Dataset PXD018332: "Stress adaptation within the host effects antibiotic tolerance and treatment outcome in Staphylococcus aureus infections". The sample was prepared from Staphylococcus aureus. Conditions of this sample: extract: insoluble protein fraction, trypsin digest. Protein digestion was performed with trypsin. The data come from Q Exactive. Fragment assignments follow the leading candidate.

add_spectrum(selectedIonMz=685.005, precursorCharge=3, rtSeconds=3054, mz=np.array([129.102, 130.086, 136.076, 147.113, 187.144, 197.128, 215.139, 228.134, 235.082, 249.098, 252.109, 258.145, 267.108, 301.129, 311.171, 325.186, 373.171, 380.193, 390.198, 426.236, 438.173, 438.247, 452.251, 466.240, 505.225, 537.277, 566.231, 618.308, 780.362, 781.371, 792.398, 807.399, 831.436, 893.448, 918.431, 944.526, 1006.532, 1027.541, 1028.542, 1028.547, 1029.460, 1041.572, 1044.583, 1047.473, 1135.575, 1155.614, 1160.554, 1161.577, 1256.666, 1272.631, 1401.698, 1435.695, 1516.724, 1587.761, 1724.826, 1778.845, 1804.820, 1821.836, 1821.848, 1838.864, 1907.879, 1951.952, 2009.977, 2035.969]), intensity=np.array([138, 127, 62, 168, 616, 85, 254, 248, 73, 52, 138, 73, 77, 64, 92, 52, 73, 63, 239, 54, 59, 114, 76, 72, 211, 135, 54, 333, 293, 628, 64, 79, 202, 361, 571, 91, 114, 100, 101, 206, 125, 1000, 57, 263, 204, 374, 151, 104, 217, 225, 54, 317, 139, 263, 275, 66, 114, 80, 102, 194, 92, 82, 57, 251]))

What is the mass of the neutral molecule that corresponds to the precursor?
Neutral mass = 3 × (m/z − 1.00728) = 2051.993 Da.

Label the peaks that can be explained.
129.102	y1-H2O+
130.086	y1-NH3+
136.076	Imm-Y
147.113	y1+
187.144	a2+
197.128	b2-H2O+
215.139	b2+
228.134	int LN
249.098	int EH-H2O
252.109	int NH
258.145	y2-H2O+
267.108	int EH
301.129	int HY
311.171	b3-H2O+
373.171	y3-NH3+
380.193	int IEH
390.198	y3+
438.173	int NHAD
438.247	a4+
466.240	b4+
505.225	y4+
537.277	b5+
618.308	y5+
780.362	b7+
781.371	y6+
893.448	b8+
918.431	y7+
1006.532	b9+
1029.460	y8-H2O+
1047.473	y8+
1135.575	b10+
1160.554	y9+
1272.631	b11+
1401.698	y11+
1435.695	b12+
1516.724	y12+
1587.761	y13+
1724.826	y14+
1821.836	y15-NH3+
1838.864	y15+
1951.952	y16+

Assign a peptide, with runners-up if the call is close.
TLNHADQLIEHYIDNEK
Confidence: 99%